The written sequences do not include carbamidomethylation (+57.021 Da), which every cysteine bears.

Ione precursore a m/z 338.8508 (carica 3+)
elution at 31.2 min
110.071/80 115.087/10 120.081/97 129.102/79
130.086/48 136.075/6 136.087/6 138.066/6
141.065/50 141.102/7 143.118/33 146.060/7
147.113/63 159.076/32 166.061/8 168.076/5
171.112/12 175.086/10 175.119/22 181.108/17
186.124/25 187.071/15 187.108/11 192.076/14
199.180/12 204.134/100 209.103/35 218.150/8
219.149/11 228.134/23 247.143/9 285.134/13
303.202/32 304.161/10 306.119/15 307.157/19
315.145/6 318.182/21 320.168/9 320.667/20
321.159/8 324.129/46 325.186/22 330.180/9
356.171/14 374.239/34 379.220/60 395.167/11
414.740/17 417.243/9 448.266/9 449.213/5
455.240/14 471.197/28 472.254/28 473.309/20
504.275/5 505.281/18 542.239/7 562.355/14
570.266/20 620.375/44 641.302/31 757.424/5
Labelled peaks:
110.071  imm H
120.081  imm F
129.102  y1-H2O
130.086  y1-NH3
143.118  internal-VA-CO
147.113  y1
159.076  a2
171.112  internal-VA
181.108  internal-AH-CO
186.124  y2-H2O
187.071  b2
187.108  y2-NH3
204.134  y2
209.103  internal-AH
219.149  internal-FV-CO
228.134  internal-AVG
247.143  internal-FV
285.134  internal-HF
303.202  y3
318.182  internal-FVA
321.159  b6^2
324.129  internal-DAH
356.171  internal-AHF
374.239  y4
379.220  y7^2
395.167  b4
414.740  y8^2
455.240  internal-AHFV
471.197  internal-DAHF
472.254  y9^2
473.309  y5
542.239  b5
620.375  y6
641.302  b6
Top hit: ADAHFVAVGK
Confidence in the match: near certain
Theoretical neutral mass: 1013.5294 Da
Explained intensity: 75%
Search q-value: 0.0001
Stretches of unproven order: none

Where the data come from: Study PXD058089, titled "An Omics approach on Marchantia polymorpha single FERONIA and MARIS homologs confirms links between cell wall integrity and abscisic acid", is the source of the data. Origin (species): Marchantia polymorpha. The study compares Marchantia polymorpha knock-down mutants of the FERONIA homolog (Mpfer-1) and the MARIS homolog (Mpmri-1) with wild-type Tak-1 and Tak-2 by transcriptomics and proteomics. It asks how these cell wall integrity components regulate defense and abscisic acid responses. Conditions of this sample: run type: fraction series; material: thallus with rhizoids; pooled conditions: Tak-1, Tak-2, Mpfer-1, Mpmri-1; extract: strong cation exchange fractionation; fraction: SCX fraction 6. The digesting enzyme was trypsin. Acquisition: HCD on Q Exactive Plus.